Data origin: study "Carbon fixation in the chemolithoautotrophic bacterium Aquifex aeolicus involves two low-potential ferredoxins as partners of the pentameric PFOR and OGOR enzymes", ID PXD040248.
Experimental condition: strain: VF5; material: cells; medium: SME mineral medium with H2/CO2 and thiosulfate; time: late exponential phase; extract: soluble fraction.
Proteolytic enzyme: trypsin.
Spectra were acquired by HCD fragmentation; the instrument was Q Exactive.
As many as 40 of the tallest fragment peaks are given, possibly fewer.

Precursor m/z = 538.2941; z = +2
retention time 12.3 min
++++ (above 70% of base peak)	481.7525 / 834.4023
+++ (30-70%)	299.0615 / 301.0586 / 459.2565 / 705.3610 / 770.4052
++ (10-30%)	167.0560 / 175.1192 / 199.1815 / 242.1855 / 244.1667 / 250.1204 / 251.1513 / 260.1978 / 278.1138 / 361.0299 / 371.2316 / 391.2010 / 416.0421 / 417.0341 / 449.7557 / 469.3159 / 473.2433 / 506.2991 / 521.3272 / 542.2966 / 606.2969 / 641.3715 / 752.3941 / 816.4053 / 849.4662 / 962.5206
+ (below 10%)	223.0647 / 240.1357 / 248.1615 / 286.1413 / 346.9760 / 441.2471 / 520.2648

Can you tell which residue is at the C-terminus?
Lysine (K)

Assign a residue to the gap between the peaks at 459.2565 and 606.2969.
It works out to 147.0404, which fits methionine (M) with oxidation (residue mass 147.0354).

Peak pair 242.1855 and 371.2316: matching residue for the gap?
Gap 129.0461: glutamate (E), residue mass 129.0426.

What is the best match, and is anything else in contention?
1) IKEVM(ox)PNTK	0.99

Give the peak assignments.
y2: 248.1615
y4: 459.2565
y5: 606.2969
y6: 705.3610
y7: 834.4023
y8 2+: 481.7525
b2: 242.1855
b3: 371.2316
y4-H2O: 441.2471
y5-CH4SO: 542.2966
y7-CH4SO: 770.4052
y7-H2O: 816.4053
y8-CH4SO 2+: 449.7557
y8-NH3 2+: 473.2433
precursor-CH4SO 2+: 506.2991

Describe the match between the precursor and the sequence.
The expected m/z is 538.2944, making the error -0.6 ppm.

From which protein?
Pyruvate carboxylase subunit B (ENJ61_02655, A0A7C5L272), residues 89 to 97.

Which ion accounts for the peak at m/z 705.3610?
What appears at m/z 705.3610 is y6, namely the last 6 residues (VMPNTK), charge 1+.